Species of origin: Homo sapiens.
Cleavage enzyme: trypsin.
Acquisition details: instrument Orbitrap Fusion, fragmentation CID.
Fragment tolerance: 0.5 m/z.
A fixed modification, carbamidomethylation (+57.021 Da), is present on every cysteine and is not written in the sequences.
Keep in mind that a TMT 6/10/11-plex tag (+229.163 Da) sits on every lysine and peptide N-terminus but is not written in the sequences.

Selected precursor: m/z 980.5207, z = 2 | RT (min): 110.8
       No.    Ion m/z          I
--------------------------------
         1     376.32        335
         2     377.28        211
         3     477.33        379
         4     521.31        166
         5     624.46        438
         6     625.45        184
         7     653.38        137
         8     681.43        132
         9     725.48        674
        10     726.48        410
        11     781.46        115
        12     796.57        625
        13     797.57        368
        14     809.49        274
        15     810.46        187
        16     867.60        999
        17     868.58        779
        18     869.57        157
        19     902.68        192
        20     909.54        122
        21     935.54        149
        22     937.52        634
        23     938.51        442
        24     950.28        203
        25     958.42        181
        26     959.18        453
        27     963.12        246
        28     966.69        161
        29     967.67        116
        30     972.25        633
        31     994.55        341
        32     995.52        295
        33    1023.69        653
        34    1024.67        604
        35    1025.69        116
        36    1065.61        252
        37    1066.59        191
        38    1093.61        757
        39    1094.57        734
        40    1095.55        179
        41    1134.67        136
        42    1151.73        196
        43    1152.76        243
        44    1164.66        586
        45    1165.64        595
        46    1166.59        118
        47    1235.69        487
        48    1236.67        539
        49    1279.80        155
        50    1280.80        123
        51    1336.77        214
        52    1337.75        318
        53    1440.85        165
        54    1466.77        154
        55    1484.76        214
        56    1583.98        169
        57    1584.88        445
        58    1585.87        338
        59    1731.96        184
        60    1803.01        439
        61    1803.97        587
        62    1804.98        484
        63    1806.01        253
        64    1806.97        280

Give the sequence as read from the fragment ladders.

For the precursor at m/z 980.5207 in charge state 2+, the neutral mass is 1959.027 Da.

Beginning at water plus a proton (19.018), read the y ions from the C-terminus:
y1 376.32: +357.30 = K(+229.16)
y2 477.33: +101.01 = T
y3 624.46: +147.13 = F
y4 725.48: +101.02 = T
y5 796.57: +71.09 = A
y6 867.60: +71.03 = A
y7 966.69: +99.09 = V
y8 1023.69: +57.00 = G
y9 1151.73: +128.04 = Q
y10 1279.80: +128.07 = Q
y 1583.98: +304.18 = a gap, not read here
Whole peptide (MH+) minus the last y ion: 376.05 = F with the terminal +229.16

b series, reading in from the N-terminus, initial value a proton (1.007):
b1 377.28: +376.27 = F with the terminal +229.16
b3 521.31: +144.03 = a gap that could be G + S
b4 681.43: +160.12 = C(+57.02)
b5 809.49: +128.06 = Q
b6 937.52: +128.03 = Q
b7 994.55: +57.03 = G
b8 1093.61: +99.06 = V
b9 1164.66: +71.05 = A
b10 1235.69: +71.03 = A
b11 1336.77: +101.08 = T
b13 1584.88: +248.11 = a gap that could be F + T, or M(+15.99) + T
Step from the final b ion to the whole peptide (MH+ - H2O): 357.14 = K(+229.16)

Together the steps give F[144.03]CQQGVAATFTK, with each open stretch written as its mass.

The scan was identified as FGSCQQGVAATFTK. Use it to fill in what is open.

- GS: calculated 144.053, observed 144.03
Calculated mass 1959.029 Da; observed 1959.027 Da.

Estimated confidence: very high
Labelled peaks: 376.32 y1, 477.33 y2, 624.46 y3, 725.48 y4, 796.57 y5, 867.60 y6, 966.69 y7, 1023.69 y8, 1151.73 y9, 1279.80 y10, 1583.98 y13, 377.28 b1, 521.31 b3, 681.43 b4, 809.49 b5, 937.52 b6, 994.55 b7, 1093.61 b8, 1164.66 b9, 1235.69 b10, 1336.77 b11, 1584.88 b13, 1134.67 y9-17, 1466.77 b12-17, 653.38 a4, 781.46 a5, 909.54 a6, 1065.61 a8, 625.45 y3+i, 726.48 y4+i, 797.57 y5+i, 938.51 b6+i, 967.67 y7+i, 1280.80 y10+i, 1585.87 b13+i